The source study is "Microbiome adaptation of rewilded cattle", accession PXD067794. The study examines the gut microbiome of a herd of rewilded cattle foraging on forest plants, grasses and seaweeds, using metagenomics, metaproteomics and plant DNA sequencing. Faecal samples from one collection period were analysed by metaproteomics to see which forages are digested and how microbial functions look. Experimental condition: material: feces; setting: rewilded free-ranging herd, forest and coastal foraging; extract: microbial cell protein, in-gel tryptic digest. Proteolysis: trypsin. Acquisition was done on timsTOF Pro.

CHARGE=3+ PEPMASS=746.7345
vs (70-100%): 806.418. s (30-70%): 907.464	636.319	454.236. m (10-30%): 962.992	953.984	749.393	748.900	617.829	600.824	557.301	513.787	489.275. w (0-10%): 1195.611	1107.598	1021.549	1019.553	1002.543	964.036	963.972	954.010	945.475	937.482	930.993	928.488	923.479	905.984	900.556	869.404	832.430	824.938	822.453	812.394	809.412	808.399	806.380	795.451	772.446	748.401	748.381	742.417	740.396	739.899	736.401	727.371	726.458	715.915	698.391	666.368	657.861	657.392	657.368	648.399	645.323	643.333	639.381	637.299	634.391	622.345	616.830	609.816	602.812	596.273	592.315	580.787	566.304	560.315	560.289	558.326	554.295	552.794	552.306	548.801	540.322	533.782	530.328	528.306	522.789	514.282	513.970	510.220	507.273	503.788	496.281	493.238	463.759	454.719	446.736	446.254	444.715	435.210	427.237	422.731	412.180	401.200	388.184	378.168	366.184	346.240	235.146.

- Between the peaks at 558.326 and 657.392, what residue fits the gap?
  gap=99.066; residue=valine (V); residue mass=99.068

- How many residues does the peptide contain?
  21 residues.

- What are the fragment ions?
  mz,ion
806.418,y7
907.464,y8
636.319,y5
454.236,y8 2+
962.992,y18 2+
489.275,y4
749.393,y6
953.984,y18-H2O 2+
832.430,y16-NH3 2+
639.381,b6-H2O
1107.598,y10
657.392,b6
928.488,b9-NH3
742.417,y7-CH4SO
540.322,b5-H2O
558.326,b5
554.295,y10 2+
930.993,y18-CH4SO 2+
1019.553,y19 2+
1002.543,y9-H2O
388.184,int. VNSS

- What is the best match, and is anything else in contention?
  ISLPFVNSSVSSLTGLM[Oxidation]SNIR (0.99)

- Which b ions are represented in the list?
  b5 and b6.

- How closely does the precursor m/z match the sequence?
  The mass error is +4.1 ppm, as the calculated m/z is 746.7315.

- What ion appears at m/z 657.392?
  m/z: 657.392 | Ion: b6 | Description: the first 6 residues (ISLPFV), charge 1+

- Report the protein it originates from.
  BPI fold containing family A, member 2C (BSP30C, Q0PH99), residues 180 to 200.